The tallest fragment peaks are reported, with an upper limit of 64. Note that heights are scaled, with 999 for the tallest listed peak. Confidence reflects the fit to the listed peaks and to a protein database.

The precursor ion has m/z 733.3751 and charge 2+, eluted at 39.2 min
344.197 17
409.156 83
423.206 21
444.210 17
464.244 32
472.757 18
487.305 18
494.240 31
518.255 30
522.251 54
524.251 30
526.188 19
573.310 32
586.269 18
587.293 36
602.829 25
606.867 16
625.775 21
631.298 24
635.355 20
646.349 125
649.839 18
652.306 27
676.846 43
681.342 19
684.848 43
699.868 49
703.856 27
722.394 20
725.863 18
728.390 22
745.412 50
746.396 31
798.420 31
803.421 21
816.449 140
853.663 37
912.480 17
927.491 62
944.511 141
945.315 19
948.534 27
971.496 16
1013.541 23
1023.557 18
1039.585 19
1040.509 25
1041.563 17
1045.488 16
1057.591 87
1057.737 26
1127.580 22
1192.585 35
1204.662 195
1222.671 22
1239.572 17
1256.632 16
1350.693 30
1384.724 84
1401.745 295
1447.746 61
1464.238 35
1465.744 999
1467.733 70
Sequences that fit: {"NM(ox)FLQAVKENQK": "very strong, 99%"}
Error: -2.6 ppm | Share of listed intensity explained: 57% | Bonds covered: 7 of 11 | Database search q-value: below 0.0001 | Protein: Protein diaphanous homolog 1 (DIAPH1, O60610) | Position in protein: 1143-1154 | Organism: Homo sapiens | Order not fixed by the main ion series: N1-M2, E9-K12
Ion assignments: y4 at 518.255, y5 at 646.349, y6 at 745.412, y7 at 816.449, y8 at 944.511, y8 2+ at 472.757, y9 at 1057.591, y10 at 1204.662, y10 2+ at 602.829, b3 at 409.156, y6-NH3 at 728.390, y8-NH3 at 927.491, y8-NH3 2+ at 464.244, y9-H2O at 1039.585, b9-CH4SO at 1013.541, b10-CH4SO at 1127.580, b10-H2O 2+ at 587.293, prec at 1465.744

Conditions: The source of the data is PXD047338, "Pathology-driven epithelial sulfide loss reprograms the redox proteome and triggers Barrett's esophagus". This sample is of Homo sapiens origin. Sample conditions: material: esophageal biopsy. The peptides come from proteins digested with trypsin. Which instrument? timsTOF Pro 2.